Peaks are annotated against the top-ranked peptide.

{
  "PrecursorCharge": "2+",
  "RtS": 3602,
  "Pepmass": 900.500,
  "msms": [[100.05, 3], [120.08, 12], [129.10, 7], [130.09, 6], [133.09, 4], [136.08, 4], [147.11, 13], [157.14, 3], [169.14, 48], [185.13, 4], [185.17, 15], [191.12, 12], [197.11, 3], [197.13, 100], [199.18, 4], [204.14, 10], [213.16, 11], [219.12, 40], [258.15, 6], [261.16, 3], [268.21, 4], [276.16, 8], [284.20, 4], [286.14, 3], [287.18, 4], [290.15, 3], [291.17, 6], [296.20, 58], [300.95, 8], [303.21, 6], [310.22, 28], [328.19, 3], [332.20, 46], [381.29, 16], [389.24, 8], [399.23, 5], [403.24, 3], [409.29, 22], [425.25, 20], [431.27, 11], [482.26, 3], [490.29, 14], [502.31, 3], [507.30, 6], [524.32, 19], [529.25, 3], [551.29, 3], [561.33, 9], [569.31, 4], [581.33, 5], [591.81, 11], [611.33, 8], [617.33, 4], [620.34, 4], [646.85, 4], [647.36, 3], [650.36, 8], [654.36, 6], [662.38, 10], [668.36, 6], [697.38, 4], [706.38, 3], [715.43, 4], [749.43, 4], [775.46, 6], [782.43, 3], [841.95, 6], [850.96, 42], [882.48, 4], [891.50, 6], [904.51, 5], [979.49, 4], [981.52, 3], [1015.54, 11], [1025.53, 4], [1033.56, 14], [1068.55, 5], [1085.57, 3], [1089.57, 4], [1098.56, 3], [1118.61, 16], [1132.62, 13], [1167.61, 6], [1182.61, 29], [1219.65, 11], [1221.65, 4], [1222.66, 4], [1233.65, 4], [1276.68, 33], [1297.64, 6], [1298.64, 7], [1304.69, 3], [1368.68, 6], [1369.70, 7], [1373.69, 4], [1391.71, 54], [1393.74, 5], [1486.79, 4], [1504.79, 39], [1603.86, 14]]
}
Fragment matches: 129.10 (y1-H2O); 130.09 (y1-NH3); 147.11 (y1); 169.14 (a2); 185.17 (int VI-CO); 197.13 (b2); 213.16 (int VI); 258.15 (y2-H2O); 268.21 (a3); 276.16 (y2); 286.14 (int IDG); 296.20 (b3); 310.22 (int PVI); 328.19 (int VID); 381.29 (a4); 389.24 (y3); 409.29 (b4); 425.25 (int PVID); 482.26 (int PVIDG); 490.29 (y4); 524.32 (b5); 561.33 (y5); 581.33 (b6); 650.36 (b7-H2O); 662.38 (y6); 668.36 (b7); 749.43 (b8-H2O); 775.46 (y7); 841.95 (y16-H2O^2); 850.96 (y16^2); 891.50 (prec-H2O^2); 904.51 (y8); 1015.54 (y9-H2O); 1025.53 (b10); 1033.56 (y9); 1132.62 (y10); 1219.65 (y11); 1221.65 (b12-H2O); 1222.66 (b12-H2O M+1); 1276.68 (y12); 1373.69 (y13-H2O); 1391.71 (y13); 1393.74 (b14-H2O); 1486.79 (y14-H2O); 1504.79 (y14); 1603.86 (y15)
Ranked matches:
1. VPVIDGSVT(fo)ELTATLEK - strong
Elemental formula: C79H134N18O29
Monoisotopic mass: 1798.9564 Da
Intensity explained: 66%
Backbone bonds with an ion: 16 of 16
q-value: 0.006
Observed mass: 1798.985 Da

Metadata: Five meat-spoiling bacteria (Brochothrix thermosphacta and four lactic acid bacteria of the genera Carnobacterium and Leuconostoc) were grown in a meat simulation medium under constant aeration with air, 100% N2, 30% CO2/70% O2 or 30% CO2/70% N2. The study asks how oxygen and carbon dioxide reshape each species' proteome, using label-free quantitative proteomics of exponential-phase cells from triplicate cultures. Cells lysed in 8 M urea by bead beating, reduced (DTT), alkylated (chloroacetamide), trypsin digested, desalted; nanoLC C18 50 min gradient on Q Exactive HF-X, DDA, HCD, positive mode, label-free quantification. Sample conditions: material: bacterial cells; medium: meat simulation medium; time: exponential growth phase. The enzyme used for digestion was trypsin. Instrument = Q Exactive HF-X; fragmentation = HCD.